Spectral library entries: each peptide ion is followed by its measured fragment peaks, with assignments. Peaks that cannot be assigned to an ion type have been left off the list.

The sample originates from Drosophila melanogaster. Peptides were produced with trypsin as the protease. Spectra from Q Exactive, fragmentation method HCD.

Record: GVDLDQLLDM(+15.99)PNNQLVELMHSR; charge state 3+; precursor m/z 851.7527
101.071:13% (immonium Q)
129.102:96% (a2+)
157.097:56% (b2+)
175.119:24% (y1+)
201.123:51% (int(DL-CO))
212.103:11% (int(PN))
229.118:41% (int(DL))
244.092:39% (int(DQ))
262.151:30% (y2+)
263.069:13% (int(DM(+15.99)))
272.124:100% (b3+)
342.202:15% (int(LLD))
344.145:25% (int(DLD))
357.176:31% (int(LDQ))
376.153:13% (int(LDM(+15.99)))
385.209:13% (b4+)
399.210:42% (y3+)
530.250:39% (y4+)
643.333:35% (y5+)
710.852:12% (y12-NH3++)
719.365:36% (y12++)
719.863:47% (y12++ isotope)
772.376:60% (y6+)
871.444:57% (y7+)
984.528:39% (y8+)
1112.589:15% (y9+)
1226.632:17% (y10+)
1437.729:34% (y12+)
1438.724:34% (y12+ isotope)
Estimated confidence: 99%

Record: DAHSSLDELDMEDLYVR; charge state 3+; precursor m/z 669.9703
102.055:36% (immonium E)
104.053:64% (immonium M)
110.072:38% (immonium H)
136.076:73% (immonium Y)
175.119:58% (y1+)
201.123:29% (int(SL))
229.118:31% (int(LD))
245.075:19% (int(DE))
274.187:26% (y2+)
324.130:39% (b3+)
411.161:25% (b4+)
437.251:47% (y3+)
480.183:20% (b5-H2O+)
550.334:76% (y4+)
593.268:18% (b6-H2O+)
611.277:22% (b6+)
665.362:100% (y5+)
726.305:53% (b7+)
794.404:87% (y6+)
855.347:89% (b8+)
925.444:56% (y7+)
1040.471:64% (y8+)
1083.457:49% (b10+)
Estimated confidence: 99%